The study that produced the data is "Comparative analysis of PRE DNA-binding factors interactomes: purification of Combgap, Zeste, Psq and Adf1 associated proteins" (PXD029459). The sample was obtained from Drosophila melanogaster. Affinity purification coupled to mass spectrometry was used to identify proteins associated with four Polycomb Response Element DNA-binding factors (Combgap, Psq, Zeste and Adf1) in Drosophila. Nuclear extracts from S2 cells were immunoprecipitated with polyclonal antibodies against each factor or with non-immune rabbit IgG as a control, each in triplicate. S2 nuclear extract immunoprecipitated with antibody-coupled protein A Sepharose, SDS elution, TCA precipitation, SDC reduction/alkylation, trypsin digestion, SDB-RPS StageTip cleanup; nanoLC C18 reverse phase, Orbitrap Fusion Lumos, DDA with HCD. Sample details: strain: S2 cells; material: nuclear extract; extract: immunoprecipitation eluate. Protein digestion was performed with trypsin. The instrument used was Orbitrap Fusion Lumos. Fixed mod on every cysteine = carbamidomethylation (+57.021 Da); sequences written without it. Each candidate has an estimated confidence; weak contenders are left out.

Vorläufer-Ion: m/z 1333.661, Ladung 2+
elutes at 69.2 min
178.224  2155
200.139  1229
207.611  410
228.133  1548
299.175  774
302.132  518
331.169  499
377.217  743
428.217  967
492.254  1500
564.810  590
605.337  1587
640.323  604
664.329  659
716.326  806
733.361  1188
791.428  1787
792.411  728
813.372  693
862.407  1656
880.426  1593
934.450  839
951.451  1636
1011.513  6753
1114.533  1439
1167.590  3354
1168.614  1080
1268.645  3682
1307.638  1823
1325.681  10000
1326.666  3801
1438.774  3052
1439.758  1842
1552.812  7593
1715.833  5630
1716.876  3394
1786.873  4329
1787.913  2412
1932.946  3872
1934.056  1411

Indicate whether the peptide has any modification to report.
Nope.

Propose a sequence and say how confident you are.
NIAETGFFAYNLGTGVGYSVLDMVK
Confidence: 0.99

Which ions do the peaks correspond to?
200.14 a_2
228.13 b_2
299.18 b_3
377.22 y_3
428.22 b_4
492.25 y_4
605.34 y_5
716.33 b_7-NH3
733.36 b_7
791.43 y_7
862.41 b_8-H2O
880.43 b_8
951.45 b_9
1011.51 y_9
1114.53 b_10
1167.59 y_11
1268.65 y_12
1325.68 y_13
1438.77 y_14
1552.81 y_15
1715.83 y_16
1786.87 y_17

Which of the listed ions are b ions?
b2, b3, b4, b7, b8, b9 and b10.

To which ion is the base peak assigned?
m/z: 1325.681 | Ion: y_13 | Description: the last 13 residues (GTGVGYSVLDMVK), charge 1+

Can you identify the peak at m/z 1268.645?
Ion: y_12. m/z: 1268.645. Corresponds to the last 12 residues (TGVGYSVLDMVK), charge 1+.

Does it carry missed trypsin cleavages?
Missed sites: 0.